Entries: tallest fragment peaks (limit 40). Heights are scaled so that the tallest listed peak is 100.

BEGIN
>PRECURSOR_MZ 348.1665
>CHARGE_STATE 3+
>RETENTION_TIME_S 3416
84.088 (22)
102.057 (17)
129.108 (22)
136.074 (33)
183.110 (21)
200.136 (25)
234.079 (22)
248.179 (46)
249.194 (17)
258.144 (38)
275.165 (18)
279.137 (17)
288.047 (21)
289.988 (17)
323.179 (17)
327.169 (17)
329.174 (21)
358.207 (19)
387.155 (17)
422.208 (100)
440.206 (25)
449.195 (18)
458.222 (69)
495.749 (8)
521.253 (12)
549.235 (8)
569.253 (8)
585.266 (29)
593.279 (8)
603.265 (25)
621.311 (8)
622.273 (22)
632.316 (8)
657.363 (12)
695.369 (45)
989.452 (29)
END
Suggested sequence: KAEEYM[Oxidation]QK
Match confidence: fair
Next best: none close
Labelled peaks:
m/z 136.074: Imm-Y
m/z 183.110: b2-NH3
m/z 200.136: b2
m/z 258.144: y2-NH3
m/z 358.207: y3-CH4SO
m/z 422.208: y3
m/z 440.206: b4-H2O
m/z 449.195: y7-NH3^2
m/z 458.222: b4
m/z 585.266: y4

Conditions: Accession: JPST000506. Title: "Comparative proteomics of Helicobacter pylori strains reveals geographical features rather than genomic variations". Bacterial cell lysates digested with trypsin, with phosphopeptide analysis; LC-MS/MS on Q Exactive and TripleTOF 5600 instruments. Sample details: organism: Helicobacter pylori. The proteins had been digested by trypsin.